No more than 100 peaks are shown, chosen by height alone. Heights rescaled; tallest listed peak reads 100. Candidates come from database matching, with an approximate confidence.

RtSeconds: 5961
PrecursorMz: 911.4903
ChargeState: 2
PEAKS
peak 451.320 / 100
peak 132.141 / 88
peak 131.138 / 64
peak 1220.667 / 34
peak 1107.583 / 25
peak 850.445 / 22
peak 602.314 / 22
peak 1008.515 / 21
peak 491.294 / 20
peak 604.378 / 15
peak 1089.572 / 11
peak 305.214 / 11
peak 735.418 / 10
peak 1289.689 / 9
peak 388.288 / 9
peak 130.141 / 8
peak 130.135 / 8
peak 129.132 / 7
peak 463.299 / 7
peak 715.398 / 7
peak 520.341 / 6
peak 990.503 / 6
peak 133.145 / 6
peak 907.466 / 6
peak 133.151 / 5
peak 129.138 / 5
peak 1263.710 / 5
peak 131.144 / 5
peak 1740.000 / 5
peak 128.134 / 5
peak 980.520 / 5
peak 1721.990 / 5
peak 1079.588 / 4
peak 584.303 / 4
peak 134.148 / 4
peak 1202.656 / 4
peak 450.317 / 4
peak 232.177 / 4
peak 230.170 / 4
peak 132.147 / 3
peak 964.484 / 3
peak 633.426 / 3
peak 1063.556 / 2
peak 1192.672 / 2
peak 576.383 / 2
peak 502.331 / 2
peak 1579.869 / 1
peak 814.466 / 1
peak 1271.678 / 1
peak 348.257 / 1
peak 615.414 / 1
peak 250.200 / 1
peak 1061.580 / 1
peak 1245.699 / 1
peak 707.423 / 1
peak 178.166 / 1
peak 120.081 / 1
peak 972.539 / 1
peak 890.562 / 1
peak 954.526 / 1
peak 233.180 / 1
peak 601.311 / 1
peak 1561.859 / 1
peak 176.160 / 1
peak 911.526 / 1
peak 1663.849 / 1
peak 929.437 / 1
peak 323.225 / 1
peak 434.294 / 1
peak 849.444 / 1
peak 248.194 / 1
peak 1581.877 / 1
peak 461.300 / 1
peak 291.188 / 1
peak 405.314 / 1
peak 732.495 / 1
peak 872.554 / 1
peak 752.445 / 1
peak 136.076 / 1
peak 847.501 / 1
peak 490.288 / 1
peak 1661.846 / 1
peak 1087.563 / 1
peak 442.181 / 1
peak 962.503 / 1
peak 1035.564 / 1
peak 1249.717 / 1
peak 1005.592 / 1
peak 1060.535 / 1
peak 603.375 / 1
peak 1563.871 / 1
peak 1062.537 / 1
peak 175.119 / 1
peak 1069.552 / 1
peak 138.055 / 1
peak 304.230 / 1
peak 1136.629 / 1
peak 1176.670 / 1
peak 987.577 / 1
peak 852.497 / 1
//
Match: [TMTpro]-WLMDGTVLC[Trioxidation]K[TMTpro] (confidence 90%)
PTMs: a TMTpro tag on the N-terminus, trioxidation on C9 and a TMTpro tag on K10
Elemental formula: C68[13C]14H134N14[15N]4O23S2
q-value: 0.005
Protein: Transgelin-3 (Tagln3, P37805)
Residues whose order the peaks leave open: none
Identified fragments:
mz,ion
128.134,tag reporter
129.132,tag reporter
129.138,tag reporter
130.135,tag reporter
130.141,tag reporter
131.138,tag reporter
131.144,tag reporter
132.141,tag reporter
132.147,tag reporter
133.145,tag reporter
133.151,tag reporter
134.148,tag reporter
305.214,intact tag
434.294,y1-NH3
451.320,y1
463.299,a1
491.294,b1
576.383,a2
584.303,y2-H2O
602.314,y2
604.378,b2
707.423,a3
715.398,y3
735.418,b3
814.466,y4
850.445,b4
907.466,b5
954.526,y6-H2O
972.539,y6
980.520,a6
990.503,b6-H2O
1008.515,b6
1069.552,y7-H2O
1079.588,a7
1087.563,y7
1089.572,b7-H2O
1107.583,b7
1192.672,a8
1202.656,b8-H2O
1220.667,b8

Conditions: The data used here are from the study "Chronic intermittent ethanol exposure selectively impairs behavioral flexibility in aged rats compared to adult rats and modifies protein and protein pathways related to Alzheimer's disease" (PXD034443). Species of origin: Rattus norvegicus. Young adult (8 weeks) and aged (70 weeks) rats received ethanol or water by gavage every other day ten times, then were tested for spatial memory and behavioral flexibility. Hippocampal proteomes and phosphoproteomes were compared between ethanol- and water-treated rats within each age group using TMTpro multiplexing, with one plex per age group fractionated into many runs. Conditions of this sample: material: hippocampus; time: aged (70 weeks old at start); tmt mix: ethanol gavage and water gavage rats; fraction: 12. Proteins were subjected to digestion with trypsin. What were the spectra measured on? Q Exactive HF.